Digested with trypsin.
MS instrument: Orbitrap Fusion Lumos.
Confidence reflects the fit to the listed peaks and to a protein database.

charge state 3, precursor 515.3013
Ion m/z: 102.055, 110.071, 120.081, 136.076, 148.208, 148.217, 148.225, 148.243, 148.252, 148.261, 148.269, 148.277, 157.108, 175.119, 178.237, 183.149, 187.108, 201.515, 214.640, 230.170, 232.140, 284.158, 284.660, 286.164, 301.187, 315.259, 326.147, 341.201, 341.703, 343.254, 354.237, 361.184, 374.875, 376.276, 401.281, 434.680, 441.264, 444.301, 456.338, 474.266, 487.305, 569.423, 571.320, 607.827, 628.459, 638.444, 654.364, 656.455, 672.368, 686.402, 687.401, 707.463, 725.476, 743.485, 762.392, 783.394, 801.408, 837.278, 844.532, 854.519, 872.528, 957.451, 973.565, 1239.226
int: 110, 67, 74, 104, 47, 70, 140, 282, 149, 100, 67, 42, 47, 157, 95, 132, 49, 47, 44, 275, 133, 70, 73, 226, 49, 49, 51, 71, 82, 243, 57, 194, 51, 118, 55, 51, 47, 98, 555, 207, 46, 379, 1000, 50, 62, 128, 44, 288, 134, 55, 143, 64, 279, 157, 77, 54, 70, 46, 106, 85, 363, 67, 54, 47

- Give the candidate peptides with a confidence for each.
  * (+229.16)-LLLSSETPIEGR (confidence 0.99)

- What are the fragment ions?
  102.055 -> Imm-E; 157.108 -> y1-H2O; 175.119 -> y1; 230.170 -> whole tag; 232.140 -> y2; 286.164 -> y5 2+; 315.259 -> a1; 343.254 -> b1; 361.184 -> y3; 456.338 -> b2; 474.266 -> y4; 569.423 -> b3; 571.320 -> y5; 628.459 -> a4; 638.444 -> b4-H2O; 656.455 -> b4; 672.368 -> y6; 725.476 -> b5-H2O; 743.485 -> b5; 783.394 -> y7-H2O; 801.408 -> y7; 844.532 -> a6; 854.519 -> b6-H2O; 872.528 -> b6

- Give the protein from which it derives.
  Adipocyte plasma membrane-associated protein (APMAP, A0ABI7VY13), residues 255 to 266.